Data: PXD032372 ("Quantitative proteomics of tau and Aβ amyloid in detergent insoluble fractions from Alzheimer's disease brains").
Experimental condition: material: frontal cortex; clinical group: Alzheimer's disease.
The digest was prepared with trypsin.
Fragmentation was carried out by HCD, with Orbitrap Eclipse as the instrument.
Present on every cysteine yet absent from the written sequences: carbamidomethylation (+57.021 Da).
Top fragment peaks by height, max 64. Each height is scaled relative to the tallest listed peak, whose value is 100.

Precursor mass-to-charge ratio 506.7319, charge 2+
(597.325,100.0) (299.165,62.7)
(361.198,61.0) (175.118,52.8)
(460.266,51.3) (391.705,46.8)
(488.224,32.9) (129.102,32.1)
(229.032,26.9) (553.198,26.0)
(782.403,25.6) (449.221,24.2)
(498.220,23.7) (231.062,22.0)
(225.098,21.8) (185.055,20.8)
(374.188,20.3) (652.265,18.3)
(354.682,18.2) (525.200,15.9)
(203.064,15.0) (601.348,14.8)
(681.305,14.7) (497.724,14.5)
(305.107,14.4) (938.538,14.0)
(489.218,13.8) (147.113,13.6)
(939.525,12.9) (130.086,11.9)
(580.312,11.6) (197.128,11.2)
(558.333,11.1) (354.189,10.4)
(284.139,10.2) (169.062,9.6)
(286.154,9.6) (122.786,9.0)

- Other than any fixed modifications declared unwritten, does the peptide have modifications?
  None.

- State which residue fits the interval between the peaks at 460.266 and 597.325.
  The difference is 137.059, which corresponds to histidine (H), residue mass 137.059.

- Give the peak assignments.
  y1 at 175.118, y2 at 361.198, y3 at 460.266, y4 at 597.325, y4++ at 299.165, y6 at 782.403, y6++ at 391.705, y7++ at 449.221, b2 at 231.062, b5 at 553.198, b6 at 652.265, y5-NH3++ at 354.682, a2 at 203.064, a5 at 525.200, prec-H2O++ at 497.724, prec-NH3++ at 498.220, int. VW at 286.154

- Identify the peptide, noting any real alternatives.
  DDGQHVWR - 99%